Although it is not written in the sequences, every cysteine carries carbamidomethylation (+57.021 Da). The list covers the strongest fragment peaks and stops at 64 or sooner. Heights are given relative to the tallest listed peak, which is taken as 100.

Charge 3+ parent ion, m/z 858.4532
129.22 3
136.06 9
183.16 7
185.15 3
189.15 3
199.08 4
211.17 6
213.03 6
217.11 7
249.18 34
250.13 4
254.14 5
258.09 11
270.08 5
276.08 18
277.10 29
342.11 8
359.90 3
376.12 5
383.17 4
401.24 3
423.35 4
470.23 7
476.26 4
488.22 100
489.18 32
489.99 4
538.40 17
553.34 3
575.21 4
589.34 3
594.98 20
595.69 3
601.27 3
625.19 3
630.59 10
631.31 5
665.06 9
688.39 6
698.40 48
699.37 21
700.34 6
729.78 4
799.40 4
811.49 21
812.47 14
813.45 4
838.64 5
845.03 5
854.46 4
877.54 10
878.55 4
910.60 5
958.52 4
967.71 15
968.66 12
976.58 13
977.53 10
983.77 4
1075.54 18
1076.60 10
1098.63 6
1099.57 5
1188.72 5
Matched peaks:
  276.08 y2 +EK
  488.22 y4 +PD
  601.27 y5 +I
  698.40 y6 +P
  811.49 y7 +L
  910.60 y8 +V
  967.71 y9 +G
  1098.63 y10 +M
  799.40 y15(2+)
  277.10 b2 +YI
  376.12 b3 +V
  877.54 b8
  976.58 b9 +V
  1075.54 b10 +V
  538.40 b10(2+)
  1188.72 b11 +L
  594.98 b11(2+)
  630.59 b12(2+) +A
  129.22 y1-18
  258.09 y2-18
  470.23 y4-18
  958.52 b9-18
  665.06 b13-18(2+)
  249.18 a2
  136.06 Imm-Y
  489.18 y4 13C
  699.37 y6 13C
  812.47 y7 13C
  878.55 b8 13C
  968.66 y9 13C
  977.53 b9 13C
  1076.60 b10 13C
Hits:
#1 YIVTDDGLVVLASEMGVLPIPDEK (99%)
PTMs: none
Calculated mass: 2572.3346 Da
Share of listed intensity explained: 78%
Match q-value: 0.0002
Neutral mass: 2572.338 Da
Residues whose order the peaks leave open: Y1-I2, T4-L8, S13-E14, P21-D22, E23-K24

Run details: The sample derives from Methylorubrum extorquens PA1. Sample conditions: strain: PA1; material: bacterial cells. Protease for the digest: trypsin. Fragment spectra were generated by HCD and measured on Orbitrap Fusion. Fragment m/z values are accurate only to about 0.5.